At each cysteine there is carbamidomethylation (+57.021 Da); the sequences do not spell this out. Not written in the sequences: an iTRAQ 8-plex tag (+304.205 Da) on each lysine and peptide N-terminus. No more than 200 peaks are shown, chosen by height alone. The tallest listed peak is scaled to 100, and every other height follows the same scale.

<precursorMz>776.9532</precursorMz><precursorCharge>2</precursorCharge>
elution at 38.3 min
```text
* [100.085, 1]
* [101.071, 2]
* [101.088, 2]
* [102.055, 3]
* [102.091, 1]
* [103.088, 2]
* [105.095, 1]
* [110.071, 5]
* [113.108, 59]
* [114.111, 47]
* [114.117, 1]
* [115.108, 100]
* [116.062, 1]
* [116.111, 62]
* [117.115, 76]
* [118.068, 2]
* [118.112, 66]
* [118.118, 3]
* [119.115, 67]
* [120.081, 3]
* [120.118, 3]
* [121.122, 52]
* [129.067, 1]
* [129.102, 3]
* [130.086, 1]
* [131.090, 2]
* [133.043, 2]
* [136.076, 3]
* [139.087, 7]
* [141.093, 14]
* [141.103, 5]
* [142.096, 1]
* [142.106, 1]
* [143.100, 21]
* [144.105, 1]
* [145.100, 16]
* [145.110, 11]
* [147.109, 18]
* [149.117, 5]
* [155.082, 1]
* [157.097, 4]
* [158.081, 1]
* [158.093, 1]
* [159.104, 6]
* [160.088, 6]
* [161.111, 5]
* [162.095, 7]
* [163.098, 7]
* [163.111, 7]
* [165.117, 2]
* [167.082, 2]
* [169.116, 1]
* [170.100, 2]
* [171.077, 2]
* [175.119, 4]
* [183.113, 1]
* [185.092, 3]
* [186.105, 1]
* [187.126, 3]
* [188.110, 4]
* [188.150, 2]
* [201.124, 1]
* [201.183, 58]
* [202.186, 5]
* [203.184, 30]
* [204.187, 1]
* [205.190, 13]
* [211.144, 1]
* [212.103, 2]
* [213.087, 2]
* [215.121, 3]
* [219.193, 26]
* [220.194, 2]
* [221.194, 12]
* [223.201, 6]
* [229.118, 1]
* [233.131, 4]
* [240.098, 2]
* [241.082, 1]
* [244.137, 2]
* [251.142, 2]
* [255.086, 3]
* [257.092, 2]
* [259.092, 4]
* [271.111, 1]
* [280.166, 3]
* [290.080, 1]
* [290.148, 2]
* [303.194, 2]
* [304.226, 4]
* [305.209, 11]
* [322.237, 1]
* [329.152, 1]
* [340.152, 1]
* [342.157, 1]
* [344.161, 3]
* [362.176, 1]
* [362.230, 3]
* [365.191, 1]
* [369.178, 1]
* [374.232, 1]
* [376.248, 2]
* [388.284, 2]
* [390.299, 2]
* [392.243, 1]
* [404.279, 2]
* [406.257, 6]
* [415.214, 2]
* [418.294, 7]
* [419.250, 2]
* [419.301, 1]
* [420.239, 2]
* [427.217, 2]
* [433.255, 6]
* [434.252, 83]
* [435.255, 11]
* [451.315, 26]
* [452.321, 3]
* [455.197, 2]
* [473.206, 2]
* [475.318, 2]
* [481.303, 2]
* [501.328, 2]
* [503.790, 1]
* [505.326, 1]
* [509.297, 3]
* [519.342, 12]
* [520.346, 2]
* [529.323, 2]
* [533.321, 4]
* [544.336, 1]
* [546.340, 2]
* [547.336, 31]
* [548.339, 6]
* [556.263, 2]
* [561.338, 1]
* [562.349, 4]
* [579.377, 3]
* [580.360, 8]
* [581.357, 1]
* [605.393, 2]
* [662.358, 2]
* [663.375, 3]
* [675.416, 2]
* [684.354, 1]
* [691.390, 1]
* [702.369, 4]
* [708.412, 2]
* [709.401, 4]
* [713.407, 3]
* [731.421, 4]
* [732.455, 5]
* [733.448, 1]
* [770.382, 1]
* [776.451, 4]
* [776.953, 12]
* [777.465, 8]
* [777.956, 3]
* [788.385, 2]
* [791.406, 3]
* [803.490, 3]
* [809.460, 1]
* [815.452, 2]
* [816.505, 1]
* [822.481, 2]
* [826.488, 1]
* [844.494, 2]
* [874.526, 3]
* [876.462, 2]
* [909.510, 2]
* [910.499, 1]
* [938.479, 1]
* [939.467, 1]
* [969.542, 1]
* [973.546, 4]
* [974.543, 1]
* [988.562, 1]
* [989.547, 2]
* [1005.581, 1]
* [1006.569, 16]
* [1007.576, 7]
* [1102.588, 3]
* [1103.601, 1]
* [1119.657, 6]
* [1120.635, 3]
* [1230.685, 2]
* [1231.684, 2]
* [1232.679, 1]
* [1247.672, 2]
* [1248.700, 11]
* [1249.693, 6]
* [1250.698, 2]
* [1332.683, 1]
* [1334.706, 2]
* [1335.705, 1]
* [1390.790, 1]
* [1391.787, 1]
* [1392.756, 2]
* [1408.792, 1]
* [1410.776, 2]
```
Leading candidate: ELPSLEQ(+0.98)K
Probability: 0.99
Mods: deamidation on Q7
Formula: C55[13C]14H117N15[15N]2O22
Cleavages seen: 7 of 7
Protein match: Collagen alpha-3(VI) chain (COL6A3, P12111)
Position in protein: 1396-1403
Observed mass: 1551.892 Da
Peak labels: tag reporter = 115.108, b1+ = 434.252, tag reporter = 117.115, tag reporter = 119.115, tag reporter = 118.112, tag reporter = 116.111, tag reporter = 113.108, tag reporter = 121.122, tag reporter = 114.111, b2+ = 547.336, y1+ = 451.315, y6+ = 1006.569, a2+ = 519.342, precursor++ = 776.953, whole tag = 305.209, b1+ isotope = 435.255, y2+ = 580.360, y6+ isotope = 1007.576, a1+ = 406.257, b2+ isotope = 548.339, y7+ = 1119.657, b4+ = 731.421, y2-H2O+ = 562.349, b6+ = 973.546, y3+ = 709.401, tag reporter = 120.118, b7+ = 1102.588, imm. E = 102.055, b4-H2O+ = 713.407, tag reporter = 118.118, y1+ isotope = 452.321, PSLE internal = 427.217, y4+ = 822.481, b5+ = 844.494, y5+ = 909.510, y6-NH3+ = 989.547, PSLEQ(+0.98) internal = 556.263, a2+ isotope = 520.346, b2-H2O+ = 529.323, b7+ isotope = 1103.601, b6+ isotope = 974.543, y3-H2O+ = 691.390, b5-H2O+ = 826.488, a5+ = 816.505, y6-H2O+ = 988.562, tag reporter = 114.117, y6++ = 503.790

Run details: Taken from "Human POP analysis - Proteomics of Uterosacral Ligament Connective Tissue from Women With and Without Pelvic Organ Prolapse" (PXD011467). Biological source: Homo sapiens. Conditions of this sample: material: uterosacral ligament connective tissue. The digestion used trypsin. Tandem mass spectra were obtained on Q Exactive.